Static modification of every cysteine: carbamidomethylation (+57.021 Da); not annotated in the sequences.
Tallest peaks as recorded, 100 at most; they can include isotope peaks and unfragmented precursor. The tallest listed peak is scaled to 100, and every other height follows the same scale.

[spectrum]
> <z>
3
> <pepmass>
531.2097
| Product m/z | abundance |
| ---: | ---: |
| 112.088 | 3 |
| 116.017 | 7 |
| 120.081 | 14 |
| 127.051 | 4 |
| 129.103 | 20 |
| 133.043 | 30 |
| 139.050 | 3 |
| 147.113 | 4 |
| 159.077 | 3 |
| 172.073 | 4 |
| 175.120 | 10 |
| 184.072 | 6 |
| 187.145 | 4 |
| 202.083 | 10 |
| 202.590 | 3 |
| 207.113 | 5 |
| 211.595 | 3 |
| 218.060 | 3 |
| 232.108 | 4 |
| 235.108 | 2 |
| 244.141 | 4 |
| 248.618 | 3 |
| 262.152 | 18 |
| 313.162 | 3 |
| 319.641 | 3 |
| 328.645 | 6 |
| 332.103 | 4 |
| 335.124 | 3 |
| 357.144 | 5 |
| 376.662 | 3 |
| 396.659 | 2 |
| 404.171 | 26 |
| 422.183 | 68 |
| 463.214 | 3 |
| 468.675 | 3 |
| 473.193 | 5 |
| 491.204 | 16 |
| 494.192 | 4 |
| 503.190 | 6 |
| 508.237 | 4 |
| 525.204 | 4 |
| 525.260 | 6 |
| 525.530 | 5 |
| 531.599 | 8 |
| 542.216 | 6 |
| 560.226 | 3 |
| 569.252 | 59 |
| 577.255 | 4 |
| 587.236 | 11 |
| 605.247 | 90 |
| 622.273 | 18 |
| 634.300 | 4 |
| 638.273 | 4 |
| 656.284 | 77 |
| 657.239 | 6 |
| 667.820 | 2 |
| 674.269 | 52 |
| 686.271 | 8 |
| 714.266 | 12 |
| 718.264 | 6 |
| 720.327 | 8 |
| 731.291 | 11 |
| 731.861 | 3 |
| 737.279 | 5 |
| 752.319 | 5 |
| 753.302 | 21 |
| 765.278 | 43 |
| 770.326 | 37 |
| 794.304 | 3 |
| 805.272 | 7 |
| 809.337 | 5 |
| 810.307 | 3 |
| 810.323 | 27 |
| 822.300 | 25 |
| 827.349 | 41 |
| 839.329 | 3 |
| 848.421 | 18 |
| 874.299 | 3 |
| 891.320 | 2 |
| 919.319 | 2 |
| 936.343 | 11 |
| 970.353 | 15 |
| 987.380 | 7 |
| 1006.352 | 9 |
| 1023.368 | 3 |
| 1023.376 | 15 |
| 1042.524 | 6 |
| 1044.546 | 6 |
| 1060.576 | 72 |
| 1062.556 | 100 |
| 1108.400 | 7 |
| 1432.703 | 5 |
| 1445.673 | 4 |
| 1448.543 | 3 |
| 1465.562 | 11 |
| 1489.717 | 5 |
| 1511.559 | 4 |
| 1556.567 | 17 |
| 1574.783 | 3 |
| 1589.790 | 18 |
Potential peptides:
1) RSCSNCGNSFCSR (high, 99%)
Mods: only the fixed ones
Molecular formula: C58H94N24O23S3
Calculated monoisotopic mass: 1590.6086 Da
Mass error: -0.8 ppm
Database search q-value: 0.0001
Protein: Protrudin (ZFYVE27, Q5T4F4)
Protein positions: 364-376
Organism: Homo sapiens
Observed mass: 1590.607 Da
Order taken from the database: none
Explained peaks: 112.09 Imm-R-NH3 | 120.08 Imm-F | 133.04 Imm-C(cam) | 172.07 int. GN | 175.12 y1 | 184.07 int. SN-H2O | 202.08 int. SN | 202.59 b3++ | 207.11 int. SF-CO | 211.60 y3++ | 218.06 int. CG | 235.11 int. SF | 244.14 b2 | 262.15 y2 | 319.64 y5-H2O++ | 328.65 y5++ | 332.10 int. NCG | 376.66 y6-H2O++ | 404.17 b3 | 422.18 y3 | 468.68 b8++ | 473.19 b4-H2O | 491.20 b4 | 494.19 y8++ | 503.19 b9-H2O++ | 525.20 precursor-H2O+++ | 525.53 precursor-NH3+++ | 569.25 y4 | 577.26 a5 | 587.24 b5-H2O | 605.25 b5 | 638.27 y5-H2O | 656.28 y5 | 718.26 y12++ | 737.28 a6 | 752.32 y6-H2O | 753.30 y6-NH3 | 765.28 b6 | 770.33 y6 | 794.30 a7 | 805.27 b7-NH3 | 809.34 y7-H2O | 810.32 y7-NH3 | 822.30 b7 | 827.35 y7 | 919.32 b8-NH3 | 936.34 b8 | 970.35 y8-NH3 | 987.38 y8 | 1006.35 b9-NH3 | 1023.38 b9

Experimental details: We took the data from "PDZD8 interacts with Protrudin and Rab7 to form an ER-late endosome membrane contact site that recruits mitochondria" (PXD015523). Organism(s): Homo sapiens. Conditions of this sample: strain: HCT116; material: cells; treatment: DSP crosslinking; extract: immunoprecipitation, on-bead tryptic digest. Enzymatic digestion was performed using trypsin. Instrument used: Q Exactive Plus. The peak lists were processed by MaxQuant, which moves fragments of known charge to their 1+ m/z.